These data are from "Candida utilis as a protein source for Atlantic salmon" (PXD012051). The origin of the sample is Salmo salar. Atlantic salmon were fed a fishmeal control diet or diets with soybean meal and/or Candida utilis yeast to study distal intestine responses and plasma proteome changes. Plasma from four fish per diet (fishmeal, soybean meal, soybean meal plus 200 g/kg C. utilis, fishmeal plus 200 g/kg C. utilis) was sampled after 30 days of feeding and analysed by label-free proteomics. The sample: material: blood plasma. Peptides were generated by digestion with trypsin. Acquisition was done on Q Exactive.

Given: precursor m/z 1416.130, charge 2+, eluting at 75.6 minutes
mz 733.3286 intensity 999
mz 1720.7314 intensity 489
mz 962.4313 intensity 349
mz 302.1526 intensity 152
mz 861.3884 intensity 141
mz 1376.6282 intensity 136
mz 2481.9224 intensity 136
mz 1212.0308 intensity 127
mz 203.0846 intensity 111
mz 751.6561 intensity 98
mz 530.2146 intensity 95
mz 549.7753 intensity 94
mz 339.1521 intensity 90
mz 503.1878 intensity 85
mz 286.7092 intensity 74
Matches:
* AMVVYAQFGGSPC(cam)SGGATQTQPC(cam)ETAR [90%]
Modified residues: carbamidomethylation on C13 and carbamidomethylation on C23
Molecular formula: C117H183N35O41S3
Calculated mass: 2830.2473 Da
Explained intensity: 75%
Bond coverage: 7 of 26
Protein match: Complement component C7 (CO7, B5X0R1)
Residues: 54-80
Residues whose order the peaks leave open: A1-M2, V4-S11, P12-S14, G15-Q19, P22-R27
Fragment matches:
733.3286 → y6
861.3884 → y7
962.4313 → y8
1376.6282 → y13
1720.7314 → y16
203.0846 → b2
302.1526 → b3